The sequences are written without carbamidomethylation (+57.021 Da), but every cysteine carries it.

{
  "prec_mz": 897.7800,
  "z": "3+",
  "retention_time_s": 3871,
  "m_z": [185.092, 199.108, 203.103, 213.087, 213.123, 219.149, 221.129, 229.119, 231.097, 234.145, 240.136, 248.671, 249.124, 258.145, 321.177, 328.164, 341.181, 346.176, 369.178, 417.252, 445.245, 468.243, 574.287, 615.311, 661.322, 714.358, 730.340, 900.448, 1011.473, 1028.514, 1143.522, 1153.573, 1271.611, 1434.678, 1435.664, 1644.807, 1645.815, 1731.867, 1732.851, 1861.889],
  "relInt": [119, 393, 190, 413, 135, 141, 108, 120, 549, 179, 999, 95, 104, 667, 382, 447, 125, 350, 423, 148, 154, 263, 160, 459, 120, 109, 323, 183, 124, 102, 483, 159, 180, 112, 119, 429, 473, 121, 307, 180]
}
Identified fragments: 185.092 int(SP); 199.108 int(PT); 203.103 int(TE-CO); 213.087 int(TE-H2O); 221.129 int(TF-CO); 229.119 int(VE); 231.097 int(TE); 234.145 y2; 240.136 b3-H2O; 249.124 int(TF); 258.145 b3; 321.177 y3; 328.164 int(PTF-H2O); 346.176 int(PTF); 369.178 b4-H2O; 445.245 int(PTFV); 468.243 y4; 574.287 int(PTFVE); 615.311 y5; 661.322 int(PTFVES); 714.358 b7-H2O; 730.340 y6; 900.448 y8; 1011.473 y9-NH3; 1028.514 y9; 1143.522 y10; 1271.611 y11; 1434.678 y12; 1644.807 y14; 1645.815 b15-H2O; 1731.867 y15
Candidate sequences: {"GVTEPTFVESPLYKDQGIDFFSSK": 0.99}
Modified residues: none; Theoretical neutral mass: 2690.3116 Da; Protein match: Malate dehydrogenase (SMACR_08400, A0A8S8ZBS2); Location: 263-286; Neutral mass: 2690.318 Da; Order not fixed by the main ion series: G1-T3, E4-E9, P11-L12, G17-I18, S23-K24

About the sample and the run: The sample is from Sordaria macrospora. Conditions of this sample: genotype: wild type; medium: SWG medium. Cleavage enzyme: trypsin. Recorded with HCD fragmentation (instrument: Q Exactive HF).